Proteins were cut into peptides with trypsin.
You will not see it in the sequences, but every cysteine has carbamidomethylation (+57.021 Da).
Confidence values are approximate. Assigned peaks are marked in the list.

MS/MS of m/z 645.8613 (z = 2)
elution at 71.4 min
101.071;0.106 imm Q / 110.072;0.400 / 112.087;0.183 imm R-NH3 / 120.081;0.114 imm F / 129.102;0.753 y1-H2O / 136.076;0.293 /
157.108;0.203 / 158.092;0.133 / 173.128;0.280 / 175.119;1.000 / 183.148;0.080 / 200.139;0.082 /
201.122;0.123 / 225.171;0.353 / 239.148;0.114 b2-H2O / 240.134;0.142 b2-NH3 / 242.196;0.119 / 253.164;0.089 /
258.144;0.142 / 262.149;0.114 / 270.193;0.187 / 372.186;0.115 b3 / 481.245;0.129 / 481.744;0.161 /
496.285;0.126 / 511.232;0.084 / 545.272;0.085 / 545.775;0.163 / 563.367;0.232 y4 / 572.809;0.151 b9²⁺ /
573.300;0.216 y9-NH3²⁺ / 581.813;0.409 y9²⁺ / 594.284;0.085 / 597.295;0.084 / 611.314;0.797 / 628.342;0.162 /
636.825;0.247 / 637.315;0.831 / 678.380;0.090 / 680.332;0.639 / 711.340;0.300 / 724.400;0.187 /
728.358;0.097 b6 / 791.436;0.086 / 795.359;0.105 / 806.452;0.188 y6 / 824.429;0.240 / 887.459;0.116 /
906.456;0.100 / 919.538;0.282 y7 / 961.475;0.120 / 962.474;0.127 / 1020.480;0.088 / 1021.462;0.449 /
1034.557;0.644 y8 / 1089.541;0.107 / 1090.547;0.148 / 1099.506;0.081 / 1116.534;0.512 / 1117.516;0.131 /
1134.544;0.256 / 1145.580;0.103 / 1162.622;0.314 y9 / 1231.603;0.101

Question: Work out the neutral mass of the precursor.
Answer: 1289.708 Da, which is the difference m/z − 1.00728 multiplied by 2.

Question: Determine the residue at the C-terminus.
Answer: Lysine (K).

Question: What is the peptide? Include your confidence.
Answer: KQDLQDLFRK 0.99
Probably co-isolated: RLPEDLYNDR/2 at m/z 645.82, with 175.119 (y1) | 270.193 (b2) | 496.285 (b4) | 611.314 (b5) | 680.332 (y5) | 724.400 (b6) | 795.359 (y6) | 887.459 (b7) | 1021.462 (y8) | 1116.534 (b9) | 1134.544 (y9)